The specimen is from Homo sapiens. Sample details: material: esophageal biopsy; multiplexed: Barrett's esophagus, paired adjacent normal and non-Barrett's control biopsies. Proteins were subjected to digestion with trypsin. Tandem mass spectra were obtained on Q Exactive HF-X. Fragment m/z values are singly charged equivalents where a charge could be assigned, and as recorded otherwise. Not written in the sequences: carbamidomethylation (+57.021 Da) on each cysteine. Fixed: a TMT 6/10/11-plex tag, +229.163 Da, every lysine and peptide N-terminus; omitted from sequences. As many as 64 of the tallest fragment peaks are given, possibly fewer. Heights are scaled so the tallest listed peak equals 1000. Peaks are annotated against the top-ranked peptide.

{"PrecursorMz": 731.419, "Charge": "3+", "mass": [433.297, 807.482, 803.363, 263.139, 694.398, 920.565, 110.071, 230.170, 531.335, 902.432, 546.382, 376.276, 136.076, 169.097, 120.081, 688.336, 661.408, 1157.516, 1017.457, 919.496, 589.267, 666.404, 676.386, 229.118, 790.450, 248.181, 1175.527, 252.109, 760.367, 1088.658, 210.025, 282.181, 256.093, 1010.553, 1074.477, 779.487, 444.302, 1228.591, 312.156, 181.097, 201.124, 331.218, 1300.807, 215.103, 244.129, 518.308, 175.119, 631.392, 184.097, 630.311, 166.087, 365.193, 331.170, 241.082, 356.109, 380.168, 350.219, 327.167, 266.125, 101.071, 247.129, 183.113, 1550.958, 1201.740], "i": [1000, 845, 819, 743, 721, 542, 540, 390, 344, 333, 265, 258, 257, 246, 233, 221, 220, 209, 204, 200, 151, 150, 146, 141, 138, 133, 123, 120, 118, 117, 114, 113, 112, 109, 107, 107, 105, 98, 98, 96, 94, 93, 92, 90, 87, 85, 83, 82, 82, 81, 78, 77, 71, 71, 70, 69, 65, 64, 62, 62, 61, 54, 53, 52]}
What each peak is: 166.087 y1, 263.139 y2, 331.218 b1, 444.302 b2, 531.335 b3, 694.398 b4, 807.482 b5, 920.565 b6, 1088.658 b8, 1201.740 b9, 1300.807 b10, 1550.958 b12, 676.386 b4-H2O, 666.404 a4, 779.487 a5, 282.181 internal-LPA, 350.219 internal-IVH, 365.193 internal-HIN, 380.168 internal-NHQ, 518.308 internal-PAIVH, 631.392 internal-PAIVHI, 101.071 imm(Q), 110.071 imm(H), 120.081 imm(F), 136.076 imm(Y), 230.170 cleaved tag
Proposed peptide: TLSYLLPAIVHINHQPF
Certainty: almost certain, 99%
Chemical formula: C102[13C]4H163N24[15N]O25
Calculated mass: 2191.2356 Da
Intensity explained: 48%
Cleavages seen: 12 of 16